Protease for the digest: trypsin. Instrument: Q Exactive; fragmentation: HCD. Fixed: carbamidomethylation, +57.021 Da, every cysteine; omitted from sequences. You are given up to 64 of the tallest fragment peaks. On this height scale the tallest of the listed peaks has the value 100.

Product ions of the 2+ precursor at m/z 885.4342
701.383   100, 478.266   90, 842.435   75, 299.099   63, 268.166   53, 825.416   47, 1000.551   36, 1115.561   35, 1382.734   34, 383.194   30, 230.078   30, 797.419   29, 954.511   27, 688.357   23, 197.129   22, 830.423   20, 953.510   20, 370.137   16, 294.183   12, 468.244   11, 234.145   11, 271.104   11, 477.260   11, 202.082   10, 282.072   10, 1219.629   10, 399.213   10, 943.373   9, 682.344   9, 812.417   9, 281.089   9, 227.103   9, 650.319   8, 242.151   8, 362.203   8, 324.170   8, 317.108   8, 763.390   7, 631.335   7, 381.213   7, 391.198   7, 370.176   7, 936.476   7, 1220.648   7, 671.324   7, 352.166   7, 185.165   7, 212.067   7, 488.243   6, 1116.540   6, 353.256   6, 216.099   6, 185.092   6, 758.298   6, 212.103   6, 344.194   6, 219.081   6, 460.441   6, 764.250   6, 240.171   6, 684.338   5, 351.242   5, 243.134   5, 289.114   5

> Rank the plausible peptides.
1) DNSAPAVDGIEPELQSK 99%

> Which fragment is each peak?
a2 at 202.082, b2-H2O at 212.067, b2 at 230.078, y2 at 234.145, internal PAV at 268.166, a3 at 289.114, b3-H2O at 299.099, b3 at 317.108, y3-H2O at 344.194, y3 at 362.203, b4-H2O at 370.137, internal NSAP at 370.176, internal PAVD at 383.194, internal PELQ at 468.244, y6 at 701.383, y7-H2O at 812.417, y7 at 830.423, y9 at 1000.551, y10 at 1115.561, y13 at 1382.734

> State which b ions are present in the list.
b2 and b3.

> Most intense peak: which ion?
The identity of the m/z 701.383 peak is y6: the last 6 residues (PELQSK), charge 1+.